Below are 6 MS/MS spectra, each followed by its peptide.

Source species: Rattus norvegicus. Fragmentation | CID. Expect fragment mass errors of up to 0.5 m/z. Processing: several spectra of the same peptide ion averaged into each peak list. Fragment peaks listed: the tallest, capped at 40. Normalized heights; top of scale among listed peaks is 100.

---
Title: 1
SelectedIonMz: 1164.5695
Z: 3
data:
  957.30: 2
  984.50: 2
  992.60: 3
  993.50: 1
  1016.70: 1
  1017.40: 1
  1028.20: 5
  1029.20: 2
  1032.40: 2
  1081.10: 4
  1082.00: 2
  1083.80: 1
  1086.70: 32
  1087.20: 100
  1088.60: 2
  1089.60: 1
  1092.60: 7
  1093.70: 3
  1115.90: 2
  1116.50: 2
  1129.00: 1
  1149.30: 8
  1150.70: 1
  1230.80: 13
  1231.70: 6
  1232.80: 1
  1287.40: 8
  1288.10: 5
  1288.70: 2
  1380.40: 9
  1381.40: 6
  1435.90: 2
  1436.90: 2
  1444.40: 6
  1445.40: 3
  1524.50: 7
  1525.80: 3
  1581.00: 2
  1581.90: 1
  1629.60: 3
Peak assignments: {"y28+++": 1086.70, "y22++": 1230.80, "y24++": 1380.40, "y23++": 1287.40, "y21++": 1149.30, "y26++": 1524.50, "y20++": 1092.60, "y25++": 1444.40, "y19++": 1028.20, "y28++": 1629.60, "y18++": 992.60}
Likeliest peptide: FSPLC(+57.02)QWLYLEAADTVESLGNLGHEEFLPR - probable, 90%
PTMs: carbamidomethylation on C5
Calculated monoisotopic mass: 3490.6867 Da

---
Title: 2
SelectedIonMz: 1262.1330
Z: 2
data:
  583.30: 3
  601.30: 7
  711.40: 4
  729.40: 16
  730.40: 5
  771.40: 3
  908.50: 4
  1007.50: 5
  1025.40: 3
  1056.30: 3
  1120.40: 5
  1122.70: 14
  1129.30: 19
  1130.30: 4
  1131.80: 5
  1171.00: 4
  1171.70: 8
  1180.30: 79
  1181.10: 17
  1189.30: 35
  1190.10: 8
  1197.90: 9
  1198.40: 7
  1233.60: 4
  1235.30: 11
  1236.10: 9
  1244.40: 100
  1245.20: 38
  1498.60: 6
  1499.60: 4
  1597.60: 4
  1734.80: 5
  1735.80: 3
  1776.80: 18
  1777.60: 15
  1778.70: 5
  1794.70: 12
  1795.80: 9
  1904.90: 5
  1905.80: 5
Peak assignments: {"b23-H2O++": 1180.30, "b23++": 1189.30, "y22++": 1129.30, "b18-H2O": 1776.80, "y6": 729.40, "b22-H2O++": 1122.70, "b18": 1794.70, "b18 13C": 1795.80, "y23++": 1197.90, "y5": 601.30, "y14": 1498.60, "b19-H2O": 1904.90, "b10-H2O": 1007.50, "y16": 1734.80, "y6 13C": 730.40, "y14 13C": 1499.60, "b9-H2O": 908.50, "y6-H2O": 711.40, "y11": 1233.60, "y15": 1597.60, "b10": 1025.40, "y16 13C": 1735.80, "b8-H2O": 771.40, "y5-H2O": 583.30}
Likeliest peptide: EHGPVGLVHVGAHSNTSDKPLEDK - probable, 90%
PTMs: none
Calculated monoisotopic mass: 2522.2514 Da

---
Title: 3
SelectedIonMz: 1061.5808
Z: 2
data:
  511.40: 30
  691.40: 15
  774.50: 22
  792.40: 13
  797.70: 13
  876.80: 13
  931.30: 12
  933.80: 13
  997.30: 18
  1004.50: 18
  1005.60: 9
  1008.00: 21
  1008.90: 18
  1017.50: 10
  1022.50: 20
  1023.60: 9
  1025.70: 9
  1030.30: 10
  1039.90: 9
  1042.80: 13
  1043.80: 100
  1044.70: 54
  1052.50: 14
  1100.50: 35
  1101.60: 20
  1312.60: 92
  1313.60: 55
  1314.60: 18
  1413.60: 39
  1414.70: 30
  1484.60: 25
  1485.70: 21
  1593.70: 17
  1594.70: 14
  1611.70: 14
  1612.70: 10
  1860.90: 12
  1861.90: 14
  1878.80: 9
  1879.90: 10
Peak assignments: {"y12": 1312.60, "y12 13C": 1313.60, "y13": 1413.60, "y10": 1100.50, "y13 13C": 1414.70, "y14": 1484.60, "y14 13C": 1485.70, "b10": 1022.50, "y10 13C": 1101.60, "y19++": 997.30, "b10-H2O": 1004.50, "b15-H2O": 1593.70, "b7-H2O": 691.40, "parent-H2O++": 1052.50, "b15": 1611.70, "b8-H2O": 792.40, "b18-H2O": 1860.90, "b18 13C": 1879.90, "b15 13C": 1612.70, "b18": 1878.80, "b10 13C": 1023.60, "b10-H2O 13C": 1005.60}
Likeliest peptide: EKIGPIATPDYIQNAPGLPK - probable, 90%
PTMs: none
Calculated monoisotopic mass: 2121.1470 Da

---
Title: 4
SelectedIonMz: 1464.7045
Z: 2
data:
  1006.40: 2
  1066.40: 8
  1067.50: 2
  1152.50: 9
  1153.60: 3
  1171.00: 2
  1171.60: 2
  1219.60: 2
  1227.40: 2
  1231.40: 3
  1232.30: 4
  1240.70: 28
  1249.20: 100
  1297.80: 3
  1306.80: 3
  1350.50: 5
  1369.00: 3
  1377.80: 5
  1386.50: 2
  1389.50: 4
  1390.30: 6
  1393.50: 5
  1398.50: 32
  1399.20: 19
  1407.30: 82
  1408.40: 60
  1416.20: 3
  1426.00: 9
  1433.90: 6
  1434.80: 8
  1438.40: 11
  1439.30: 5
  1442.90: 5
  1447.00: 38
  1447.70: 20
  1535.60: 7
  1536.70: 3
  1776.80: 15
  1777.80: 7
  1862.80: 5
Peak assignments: {"y24++": 1249.20, "y27++": 1407.30, "y18": 1776.80, "y14": 1438.40, "b10": 1152.50, "y11": 1066.40, "y15": 1535.60, "y18 13C": 1777.80, "y14 13C": 1439.30, "b13": 1393.50, "b17": 1862.80, "y15 13C": 1536.70, "b10 13C": 1153.60, "y25++": 1306.80, "b9-NH3": 1006.40, "y11 13C": 1067.50, "y23++": 1171.00}
Likeliest peptide: DNSDRPPLQEGALPQMLPGHSGPSGTNR - probable, 90%
PTMs: none
Calculated monoisotopic mass: 2927.3944 Da

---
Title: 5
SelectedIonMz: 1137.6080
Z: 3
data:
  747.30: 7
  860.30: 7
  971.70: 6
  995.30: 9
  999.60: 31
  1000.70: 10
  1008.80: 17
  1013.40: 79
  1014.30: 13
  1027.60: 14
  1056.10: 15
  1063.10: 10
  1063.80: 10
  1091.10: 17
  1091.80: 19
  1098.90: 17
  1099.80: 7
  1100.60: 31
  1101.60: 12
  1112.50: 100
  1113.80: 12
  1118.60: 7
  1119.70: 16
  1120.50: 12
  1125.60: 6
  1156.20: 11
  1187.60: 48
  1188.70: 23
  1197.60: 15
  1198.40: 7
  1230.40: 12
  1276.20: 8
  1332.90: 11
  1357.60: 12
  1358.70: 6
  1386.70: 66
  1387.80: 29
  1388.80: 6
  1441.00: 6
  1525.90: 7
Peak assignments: {"b19++": 1112.50, "y19++": 1013.40, "b11": 1386.70, "y11": 1187.60, "y9": 999.60, "y10": 1100.60, "b11 13C": 1387.80, "y11 13C": 1188.70, "y20++": 1091.10, "b29+++": 1098.90, "y27+++": 1008.80, "b18++": 1056.10, "b21-H2O++": 1197.60, "b17++": 1027.60, "y10 13C": 1101.60, "y13": 1357.60, "b10": 1230.40, "y24++": 1332.90, "b20++": 1156.20, "y9 13C": 1000.70, "y28+++": 1063.10, "y23++": 1276.20, "b27++": 1525.90, "b7": 860.30, "b6": 747.30, "b25++": 1441.00, "y13 13C": 1358.70}
Likeliest peptide: E(-18.01)IYPYVIQELRPTLNELGISTPEELGLDKV - probable, 90%
PTMs: cyclisation to pyroglutamate on E1
Calculated monoisotopic mass: 3409.8021 Da

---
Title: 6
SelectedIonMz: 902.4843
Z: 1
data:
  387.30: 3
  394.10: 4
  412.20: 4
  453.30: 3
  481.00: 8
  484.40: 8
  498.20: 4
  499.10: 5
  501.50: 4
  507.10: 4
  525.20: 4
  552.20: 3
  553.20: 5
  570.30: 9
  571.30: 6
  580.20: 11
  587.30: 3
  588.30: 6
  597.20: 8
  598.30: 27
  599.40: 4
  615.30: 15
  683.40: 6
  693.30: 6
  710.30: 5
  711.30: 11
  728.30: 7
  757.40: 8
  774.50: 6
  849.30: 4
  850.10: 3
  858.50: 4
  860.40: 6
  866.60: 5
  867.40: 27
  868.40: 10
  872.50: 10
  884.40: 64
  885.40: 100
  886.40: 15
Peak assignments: {"parent-NH3": 885.40, "parent-H2O": 884.40, "b6": 615.30, "y5-H2O": 570.30, "y6-NH3": 757.40, "b6-H2O": 597.20}
Likeliest peptide: GAWSNVLR - confident, 99%
PTMs: none
Calculated monoisotopic mass: 901.4770 Da